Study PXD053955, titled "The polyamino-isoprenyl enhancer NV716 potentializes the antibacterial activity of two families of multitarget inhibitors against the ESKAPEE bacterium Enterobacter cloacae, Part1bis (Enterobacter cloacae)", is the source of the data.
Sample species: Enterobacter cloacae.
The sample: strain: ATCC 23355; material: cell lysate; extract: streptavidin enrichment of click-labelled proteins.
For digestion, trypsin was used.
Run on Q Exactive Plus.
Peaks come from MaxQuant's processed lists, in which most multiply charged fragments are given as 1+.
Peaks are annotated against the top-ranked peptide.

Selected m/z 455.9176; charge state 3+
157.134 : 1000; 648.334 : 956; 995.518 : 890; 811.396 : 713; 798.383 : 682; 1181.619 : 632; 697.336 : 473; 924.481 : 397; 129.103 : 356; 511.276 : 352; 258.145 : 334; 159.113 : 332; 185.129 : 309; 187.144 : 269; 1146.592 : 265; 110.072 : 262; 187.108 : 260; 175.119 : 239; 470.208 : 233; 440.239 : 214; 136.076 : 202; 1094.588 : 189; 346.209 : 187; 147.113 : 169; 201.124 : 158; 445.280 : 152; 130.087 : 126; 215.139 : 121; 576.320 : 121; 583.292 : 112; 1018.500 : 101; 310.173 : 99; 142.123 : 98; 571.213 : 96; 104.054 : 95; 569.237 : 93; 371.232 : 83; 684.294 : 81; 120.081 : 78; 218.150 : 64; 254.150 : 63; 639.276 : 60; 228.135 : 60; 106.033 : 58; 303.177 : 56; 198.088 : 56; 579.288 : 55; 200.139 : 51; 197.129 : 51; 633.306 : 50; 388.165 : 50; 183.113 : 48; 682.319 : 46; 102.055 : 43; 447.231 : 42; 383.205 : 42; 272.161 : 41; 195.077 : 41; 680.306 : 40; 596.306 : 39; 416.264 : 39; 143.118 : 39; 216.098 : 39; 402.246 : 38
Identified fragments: y(1) 175.119, y(2) 303.177, y(3) 440.239, y(4) 511.276, y(5) 648.334, y(6) 811.396, y(7) 924.481, y(8) 995.518, y(9) 1094.588, y(10) 1181.619, b(2) 185.129, b(3) 272.161, b(4) 371.232, b(3)-H2O 254.150, a(2) 157.134, SV-CO internal 159.113, LS-H2O internal 183.113, SV internal 187.108, LS internal 201.124, SVA internal 258.145, imm(H) 110.072, imm(Y) 136.076
Top hit: ALSVALYHAHQR [very high]
Mods: none
Formula: C61H96N20O16
Theoretical neutral mass: 1364.7313 Da
Precursor mass error: -0.3 ppm
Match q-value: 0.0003